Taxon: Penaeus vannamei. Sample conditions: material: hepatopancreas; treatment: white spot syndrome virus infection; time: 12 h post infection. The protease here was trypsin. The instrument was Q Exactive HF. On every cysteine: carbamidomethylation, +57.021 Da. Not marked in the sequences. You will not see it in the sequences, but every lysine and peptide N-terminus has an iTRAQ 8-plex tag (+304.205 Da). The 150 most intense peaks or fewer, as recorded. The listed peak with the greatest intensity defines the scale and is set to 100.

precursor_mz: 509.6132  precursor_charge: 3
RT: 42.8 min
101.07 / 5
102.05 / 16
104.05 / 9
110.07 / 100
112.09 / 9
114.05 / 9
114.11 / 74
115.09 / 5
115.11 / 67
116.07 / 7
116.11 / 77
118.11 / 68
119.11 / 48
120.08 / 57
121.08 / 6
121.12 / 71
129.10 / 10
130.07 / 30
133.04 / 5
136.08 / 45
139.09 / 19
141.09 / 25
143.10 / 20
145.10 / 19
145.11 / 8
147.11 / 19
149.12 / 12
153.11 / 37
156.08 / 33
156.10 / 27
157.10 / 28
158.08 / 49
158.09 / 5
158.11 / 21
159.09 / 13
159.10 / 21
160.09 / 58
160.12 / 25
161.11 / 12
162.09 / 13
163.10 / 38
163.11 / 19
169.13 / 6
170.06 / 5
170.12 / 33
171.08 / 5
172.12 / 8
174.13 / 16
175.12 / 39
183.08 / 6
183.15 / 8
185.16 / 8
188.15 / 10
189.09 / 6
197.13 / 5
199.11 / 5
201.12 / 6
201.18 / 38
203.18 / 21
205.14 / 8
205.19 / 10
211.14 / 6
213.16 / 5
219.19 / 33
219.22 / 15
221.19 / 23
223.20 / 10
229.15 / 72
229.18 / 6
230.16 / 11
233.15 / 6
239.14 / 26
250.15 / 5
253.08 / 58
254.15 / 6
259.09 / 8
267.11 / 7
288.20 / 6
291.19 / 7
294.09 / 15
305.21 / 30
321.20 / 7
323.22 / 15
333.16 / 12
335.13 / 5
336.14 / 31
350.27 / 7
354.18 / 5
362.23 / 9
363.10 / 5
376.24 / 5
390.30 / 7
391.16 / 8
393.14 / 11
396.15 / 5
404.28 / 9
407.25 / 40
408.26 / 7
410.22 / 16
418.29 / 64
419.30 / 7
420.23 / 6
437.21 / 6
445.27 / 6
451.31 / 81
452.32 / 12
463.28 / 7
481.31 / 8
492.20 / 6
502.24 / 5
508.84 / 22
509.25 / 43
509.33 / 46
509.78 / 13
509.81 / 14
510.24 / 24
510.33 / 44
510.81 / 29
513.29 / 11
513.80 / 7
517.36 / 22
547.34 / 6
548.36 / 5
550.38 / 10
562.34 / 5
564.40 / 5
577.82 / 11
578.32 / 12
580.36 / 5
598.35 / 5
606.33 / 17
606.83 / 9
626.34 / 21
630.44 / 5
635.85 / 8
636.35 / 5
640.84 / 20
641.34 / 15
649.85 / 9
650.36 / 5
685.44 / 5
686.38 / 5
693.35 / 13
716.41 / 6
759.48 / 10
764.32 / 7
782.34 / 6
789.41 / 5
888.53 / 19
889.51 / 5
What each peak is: 102.05 is immonium E, 110.07 is immonium H, 114.11 is reporter ion, 115.11 is reporter ion, 116.11 is reporter ion, 118.11 is reporter ion, 119.11 is reporter ion, 121.12 is reporter ion, 211.14 is y2-H2O+, 229.15 is y2+, 230.16 is y2+ 13C, 305.21 is intact tag, 390.30 is a1+, 418.29 is b1+, 419.30 is b1+ 13C, 502.24 is y5+, 513.29 is b6++, 513.80 is b6++ 13C, 517.36 is b2+, 577.82 is b7++, 578.32 is b7++ 13C, 606.33 is b8++, 606.83 is b8++ 13C, 630.44 is b3+, 640.84 is b9-H2O++, 649.85 is b9++, 759.48 is b4+, 888.53 is b5+
ID: LVLEEHEGSPL (confidence 0.99)
Precursor mass error: -7.7 ppm; Backbone bonds with an ion: 9 of 10; Peptide ends: one end was not made by the enzyme; Residues whose order the peaks leave open: P10-L11